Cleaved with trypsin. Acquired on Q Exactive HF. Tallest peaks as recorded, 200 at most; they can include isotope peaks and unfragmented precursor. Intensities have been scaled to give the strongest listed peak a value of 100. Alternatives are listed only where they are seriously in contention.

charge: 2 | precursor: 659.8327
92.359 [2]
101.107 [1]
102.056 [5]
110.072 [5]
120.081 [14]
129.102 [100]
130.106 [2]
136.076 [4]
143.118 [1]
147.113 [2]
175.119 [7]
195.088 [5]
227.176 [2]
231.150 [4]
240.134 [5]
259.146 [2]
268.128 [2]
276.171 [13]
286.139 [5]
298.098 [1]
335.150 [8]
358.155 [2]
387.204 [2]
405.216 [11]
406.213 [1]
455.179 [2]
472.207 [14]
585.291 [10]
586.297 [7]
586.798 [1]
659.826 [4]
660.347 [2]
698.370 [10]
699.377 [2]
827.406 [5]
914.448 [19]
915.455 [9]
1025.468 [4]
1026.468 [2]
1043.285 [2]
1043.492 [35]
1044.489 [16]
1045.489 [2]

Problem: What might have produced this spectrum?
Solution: FKESELIHC[+57.0215]R
Match confidence: 99%

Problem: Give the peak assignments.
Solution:
175.12,y(1)+
335.15,y(2)+
472.21,y(3)+
585.29,y(4)+
698.37,y(5)+
827.41,y(6)+
914.45,y(7)+
1043.49,y(8)+
276.17,b(2)+
405.22,b(3)+
455.18,y(3)-NH3+
1025.47,y(8)-H2O+
259.15,b(2)-NH3+
387.20,b(3)-H2O+
659.83,precursor++
227.18,int(LI)
298.10,int(HC[+57.0215])
101.11,K immonium
102.06,E immonium
110.07,H immonium
120.08,F immonium
586.30,y(4)+ M+1
699.38,y(5)+ M+1
915.46,y(7)+ M+1
1026.47,y(8)-H2O+ M+1
1044.49,y(8)+ M+1
1045.49,y(8)+ M+2

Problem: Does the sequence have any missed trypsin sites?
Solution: Yes: after K2 (1 in all).

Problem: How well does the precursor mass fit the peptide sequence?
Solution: Calculated m/z: 659.8323; error: +0.7 ppm.